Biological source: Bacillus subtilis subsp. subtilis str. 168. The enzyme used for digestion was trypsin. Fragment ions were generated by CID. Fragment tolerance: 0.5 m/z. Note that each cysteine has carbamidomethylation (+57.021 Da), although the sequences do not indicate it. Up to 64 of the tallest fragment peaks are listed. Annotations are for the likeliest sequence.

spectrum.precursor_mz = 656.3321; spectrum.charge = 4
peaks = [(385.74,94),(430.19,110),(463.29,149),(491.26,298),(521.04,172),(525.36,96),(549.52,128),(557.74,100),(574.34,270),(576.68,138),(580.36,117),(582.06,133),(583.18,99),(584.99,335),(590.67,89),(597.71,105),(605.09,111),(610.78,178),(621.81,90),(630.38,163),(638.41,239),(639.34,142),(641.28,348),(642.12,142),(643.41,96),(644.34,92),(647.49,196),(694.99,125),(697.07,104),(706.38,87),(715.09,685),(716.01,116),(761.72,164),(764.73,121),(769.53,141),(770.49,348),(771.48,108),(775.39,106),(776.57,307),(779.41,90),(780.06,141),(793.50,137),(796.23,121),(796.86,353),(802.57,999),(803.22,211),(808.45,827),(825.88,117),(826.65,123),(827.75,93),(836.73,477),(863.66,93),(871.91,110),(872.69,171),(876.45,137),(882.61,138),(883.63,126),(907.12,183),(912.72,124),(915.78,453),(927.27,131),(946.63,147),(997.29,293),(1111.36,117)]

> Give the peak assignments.
574.34 [y5] | 770.49 [y7] | 584.99 [y10++] | 641.28 [y11++] | 715.09 [y12++] | 779.41 [y13++] | 836.73 [y14++] | 871.91 [y15++] | 915.78 [y16++] | 997.29 [y17++] | 1111.36 [y19++] | 808.45 [y21+++] | 630.38 [b6] | 793.50 [b7] | 597.71 [b11++] | 927.27 [b16++] | 775.39 [b7-H2O] | 771.48 [y7 isotope]

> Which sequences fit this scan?
SINSDLYSANEFIQRNPVQLGEK
Estimated probability: 99%